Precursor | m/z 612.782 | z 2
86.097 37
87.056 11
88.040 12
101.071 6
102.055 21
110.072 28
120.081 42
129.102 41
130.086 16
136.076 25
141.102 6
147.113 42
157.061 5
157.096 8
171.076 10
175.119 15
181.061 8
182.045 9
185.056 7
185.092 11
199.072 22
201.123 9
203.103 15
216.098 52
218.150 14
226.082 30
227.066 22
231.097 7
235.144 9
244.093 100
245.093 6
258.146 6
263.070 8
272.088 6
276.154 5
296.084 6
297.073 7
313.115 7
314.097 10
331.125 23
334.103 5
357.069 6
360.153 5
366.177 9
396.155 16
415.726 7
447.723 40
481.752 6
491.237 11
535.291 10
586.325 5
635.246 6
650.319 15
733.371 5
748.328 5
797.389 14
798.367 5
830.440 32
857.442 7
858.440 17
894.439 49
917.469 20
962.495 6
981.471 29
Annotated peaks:
mz,ion
86.097,Imm-L/I
87.056,a1
88.040,Imm-D
101.071,Imm-Q
102.055,Imm-E
120.081,Imm-F
129.102,y1-H2O
130.086,y1-NH3
147.113,y1
157.096,internal-SP-CO
185.092,internal-SP
216.098,a2
226.082,b2-H2O
227.066,b2-NH3
244.093,b2
263.070,internal-DM[Oxidation]
313.115,b3-H2O
314.097,b3-NH3
331.125,b3
360.153,internal-PFD
415.726,y7-CH4SO++
447.723,y7++
491.237,y8++
535.291,y4
635.246,internal-PFDM[Oxidation]Q
650.319,y5
748.328,internal-PFDM[Oxidation]QI
797.389,y6
830.440,y7-CH4SO
894.439,y7
917.469,y8-CH4SO
981.471,y8
Proposed peptide: NESPFDM[Oxidation]QIK - 99%
Mods: oxidation on M7 | Theoretical neutral mass: 1223.5492 Da | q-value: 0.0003 | Source protein: Rab8A, RAB family GTPase (Rab8A, D7G0A4) | Protein positions: 4-13 | Neutral mass: 1223.549 Da | Order taken from the database: N1-E2, M7-I9

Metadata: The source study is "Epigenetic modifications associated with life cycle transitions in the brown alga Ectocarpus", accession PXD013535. Species: Ectocarpus siliculosus. Sample conditions: strain: Ec32; material: histones from isolated nuclei; extract: acid-extracted histones, SDS-PAGE gel band, protease digest. Peptides were generated by digestion with trypsin. Data were collected with HCD fragmentation on Q Exactive HF-X.